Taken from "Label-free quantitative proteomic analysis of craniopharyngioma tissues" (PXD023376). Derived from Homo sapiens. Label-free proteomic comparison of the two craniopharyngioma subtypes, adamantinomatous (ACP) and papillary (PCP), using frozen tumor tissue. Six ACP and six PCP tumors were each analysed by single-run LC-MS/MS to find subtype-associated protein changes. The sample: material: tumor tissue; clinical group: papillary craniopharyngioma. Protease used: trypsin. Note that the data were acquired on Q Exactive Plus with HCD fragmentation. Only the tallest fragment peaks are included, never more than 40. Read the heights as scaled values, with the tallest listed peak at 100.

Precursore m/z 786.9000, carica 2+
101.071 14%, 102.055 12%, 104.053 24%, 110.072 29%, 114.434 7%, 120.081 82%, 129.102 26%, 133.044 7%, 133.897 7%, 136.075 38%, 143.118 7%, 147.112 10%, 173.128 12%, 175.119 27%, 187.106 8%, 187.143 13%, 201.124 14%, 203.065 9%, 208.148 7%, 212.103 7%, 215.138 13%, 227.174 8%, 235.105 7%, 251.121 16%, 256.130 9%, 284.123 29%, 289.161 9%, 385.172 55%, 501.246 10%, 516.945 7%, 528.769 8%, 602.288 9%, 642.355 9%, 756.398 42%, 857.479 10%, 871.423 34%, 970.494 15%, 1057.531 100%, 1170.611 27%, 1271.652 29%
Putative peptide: DSVTISVDGVVYYR
Match confidence: almost certain, 99%
PTMs: none
Elemental formula: C70H109N17O24
Precursor mass error: +1.5 ppm
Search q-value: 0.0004
From protein: Stomatin (STOM, P27105)
Ion assignments: y1 +R 175.119; y3 +YY 501.246; y6 +GVV 756.398; y7 +D 871.423; y8 +V 970.494; y9 +S 1057.531; y10 +I 1170.611; y11 +T 1271.652; b2 +DS 203.065; b3-H2O 284.123; b4-H2O 385.172; internal VT-CO 173.128; internal SV 187.106; internal TI-CO 187.143; internal VT 201.124; internal TI 215.138; imm. Y 136.075